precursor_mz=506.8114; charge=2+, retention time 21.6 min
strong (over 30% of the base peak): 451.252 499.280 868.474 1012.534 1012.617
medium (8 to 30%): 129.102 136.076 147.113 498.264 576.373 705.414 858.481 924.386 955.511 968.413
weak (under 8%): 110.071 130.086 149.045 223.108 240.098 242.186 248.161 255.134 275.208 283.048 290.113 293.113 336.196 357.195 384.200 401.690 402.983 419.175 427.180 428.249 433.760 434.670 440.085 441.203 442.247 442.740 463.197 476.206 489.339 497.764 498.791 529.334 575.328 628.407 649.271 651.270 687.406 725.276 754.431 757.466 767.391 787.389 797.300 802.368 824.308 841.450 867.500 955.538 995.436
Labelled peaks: 147.113 -> y1+, 275.208 -> y2+, 499.280 -> b4+, 433.760 -> b8++, 129.102 -> y1-H2O+, 130.086 -> y1-NH3+, 867.500 -> y8-NH3+, 1012.617 -> precursor+
Top candidate: KQLEAPAKK - 0.75

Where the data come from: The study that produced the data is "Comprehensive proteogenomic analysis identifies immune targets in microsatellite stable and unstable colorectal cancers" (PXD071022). Taxonomy: Homo sapiens. Recorded for this sample: material: primary tumor tissue (colon); clinical group: gastrointestinal stromal tumor; extract: HLA class I peptides (W6/32 immunoprecipitation). Peptides analyzed as is, no protease digest. Acquired on Orbitrap Ascend.